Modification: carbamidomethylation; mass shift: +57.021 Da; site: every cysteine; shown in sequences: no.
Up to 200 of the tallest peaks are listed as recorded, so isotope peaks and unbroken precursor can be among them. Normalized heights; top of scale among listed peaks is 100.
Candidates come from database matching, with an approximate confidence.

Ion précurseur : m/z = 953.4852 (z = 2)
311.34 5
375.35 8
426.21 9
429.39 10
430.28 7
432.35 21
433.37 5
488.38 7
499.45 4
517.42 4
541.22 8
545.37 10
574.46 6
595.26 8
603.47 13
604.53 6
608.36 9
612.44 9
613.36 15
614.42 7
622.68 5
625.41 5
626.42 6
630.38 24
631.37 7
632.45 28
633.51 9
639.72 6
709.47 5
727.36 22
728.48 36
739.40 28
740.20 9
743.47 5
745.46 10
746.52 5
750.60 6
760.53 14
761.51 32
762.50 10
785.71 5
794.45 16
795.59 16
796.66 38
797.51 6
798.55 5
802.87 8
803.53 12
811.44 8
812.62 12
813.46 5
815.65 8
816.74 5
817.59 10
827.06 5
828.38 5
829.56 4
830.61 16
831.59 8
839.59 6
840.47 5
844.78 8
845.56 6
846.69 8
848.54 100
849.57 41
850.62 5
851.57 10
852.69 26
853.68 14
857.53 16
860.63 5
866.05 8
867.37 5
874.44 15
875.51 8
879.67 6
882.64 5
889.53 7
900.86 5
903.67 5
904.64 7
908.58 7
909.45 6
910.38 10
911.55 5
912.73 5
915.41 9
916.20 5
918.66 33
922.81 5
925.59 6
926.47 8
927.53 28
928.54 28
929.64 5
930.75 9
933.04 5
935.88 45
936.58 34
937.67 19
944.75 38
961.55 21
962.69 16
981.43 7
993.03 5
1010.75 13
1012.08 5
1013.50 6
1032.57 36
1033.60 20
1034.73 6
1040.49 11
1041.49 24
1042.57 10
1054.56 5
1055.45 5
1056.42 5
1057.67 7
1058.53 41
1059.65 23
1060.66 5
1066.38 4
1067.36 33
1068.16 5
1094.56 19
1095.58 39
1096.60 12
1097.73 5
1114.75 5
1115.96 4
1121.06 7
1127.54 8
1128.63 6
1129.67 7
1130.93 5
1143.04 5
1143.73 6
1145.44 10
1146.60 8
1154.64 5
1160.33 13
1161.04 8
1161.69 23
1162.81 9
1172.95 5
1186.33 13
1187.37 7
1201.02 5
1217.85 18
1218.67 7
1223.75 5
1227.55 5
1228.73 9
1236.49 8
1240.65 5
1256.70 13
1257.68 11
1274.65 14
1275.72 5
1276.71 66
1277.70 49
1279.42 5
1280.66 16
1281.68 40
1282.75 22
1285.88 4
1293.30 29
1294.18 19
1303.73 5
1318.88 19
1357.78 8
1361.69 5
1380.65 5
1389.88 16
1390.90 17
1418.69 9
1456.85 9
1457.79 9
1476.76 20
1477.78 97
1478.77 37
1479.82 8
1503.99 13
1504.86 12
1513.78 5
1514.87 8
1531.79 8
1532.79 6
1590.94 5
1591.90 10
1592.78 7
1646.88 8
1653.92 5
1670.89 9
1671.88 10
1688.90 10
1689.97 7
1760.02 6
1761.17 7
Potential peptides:
#1 SDVTNLDEALSESITIAK - 99%
Formula: C80H136N20O33
Error: -1.1 ppm
Share of listed intensity explained: 38%
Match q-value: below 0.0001
Protein: Small ribosomal subunit protein bS16m (CGI_10023161, K1R9V2)
Residues: 162-179
What each peak is: 432.35 -> y4 | 545.37 -> y5 | 632.45 -> y6 | 761.51 -> y7 | 848.54 -> y8 | 961.55 -> y9 | 1032.57 -> y10 | 1161.69 -> y11 | 1276.71 -> y12 | 1389.88 -> y13 | 852.69 -> y16 2+ | 630.38 -> b6 | 745.46 -> b7 | 874.44 -> b8 | 1058.53 -> b10 | 1145.44 -> b11 | 1274.65 -> b12 | 1361.69 -> b13 | 1688.90 -> b16 | 1760.02 -> b17 | 1143.73 -> y11-H2O | 612.44 -> b6-H2O | 613.36 -> b6-NH3 | 727.36 -> b7-H2O | 927.53 -> b9-H2O | 1040.49 -> b10-H2O | 1041.49 -> b10-NH3 | 1127.54 -> b11-H2O | 1256.70 -> b12-H2O | 1457.79 -> b14-NH3 | 1670.89 -> b16-H2O | 1671.88 -> b16-NH3 | 944.75 -> parent-H2O 2+ | 433.37 -> y4 iso1 | 631.37 -> b6 iso1 | 633.51 -> y6 iso1 | 746.52 -> b7 iso1 | 762.50 -> y7 iso1 | 849.57 -> y8 iso1 | 875.51 -> b8 iso1 | 962.69 -> y9 iso1 | 1033.60 -> y10 iso1 | 1042.57 -> b10-NH3 iso1 | 1059.65 -> b10 iso1 | 1146.60 -> b11 iso1 | 1162.81 -> y11 iso1 | 1257.68 -> b12-H2O iso1 | 1275.72 -> b12 iso1 | 1277.70 -> y12 iso1 | 1390.90 -> y13 iso1 | 1689.97 -> b16 iso1 | 1761.17 -> b17 iso1

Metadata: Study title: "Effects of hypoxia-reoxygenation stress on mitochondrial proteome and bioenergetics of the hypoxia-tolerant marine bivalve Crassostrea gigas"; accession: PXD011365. Sampled organism(s): Magallana gigas. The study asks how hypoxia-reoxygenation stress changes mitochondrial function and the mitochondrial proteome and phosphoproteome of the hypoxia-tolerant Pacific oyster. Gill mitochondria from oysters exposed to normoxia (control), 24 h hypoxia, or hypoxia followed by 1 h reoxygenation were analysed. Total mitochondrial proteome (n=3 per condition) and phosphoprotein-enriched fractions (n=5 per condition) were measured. Experimental condition: material: gill mitochondria; extract: phosphoprotein-enriched mitochondrial proteins. The digesting enzyme was trypsin. Fragment masses are of low resolution, good to about 0.5 m/z.